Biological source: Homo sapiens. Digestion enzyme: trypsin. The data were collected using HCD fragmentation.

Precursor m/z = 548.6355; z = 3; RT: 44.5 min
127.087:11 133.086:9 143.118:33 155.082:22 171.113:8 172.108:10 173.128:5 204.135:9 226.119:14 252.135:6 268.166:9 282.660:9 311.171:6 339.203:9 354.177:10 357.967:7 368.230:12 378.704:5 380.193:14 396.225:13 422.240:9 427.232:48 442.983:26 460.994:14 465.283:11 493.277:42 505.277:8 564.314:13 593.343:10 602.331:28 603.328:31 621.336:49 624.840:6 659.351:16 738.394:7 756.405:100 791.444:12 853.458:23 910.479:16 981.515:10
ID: GLPGAPGIAGPPGPPGFGK
How sure: almost certain, 99%
PTMs: none | Elemental formula: C77H118N20O20 | Calculated mass: 1642.8831 Da | Error: +0.9 ppm | Explained intensity: 69% | Backbone bonds with an ion: 12 of 18 | From protein: Collagen alpha-1(X) chain (COL10A1, Q03692) | Protein positions: 282-300
Identified fragments: y2 (204.135), y5 (505.277), y6 (602.331), y7 (659.351), y8 (756.405), y8²⁺ (378.704), y9 (853.458), y9²⁺ (427.232), y10 (910.479), y11 (981.515), y14²⁺ (624.840), b2 (171.113), b3 (268.166), b5 (396.225), b6 (493.277), b10 (791.444), a2 (143.118), a5 (368.230), a6 (465.283), int. PG-CO (127.087), int. PG (155.082), int. PGA (226.119), int. GPP (252.135), int. LPGA (339.203), int. PGAPG (380.193)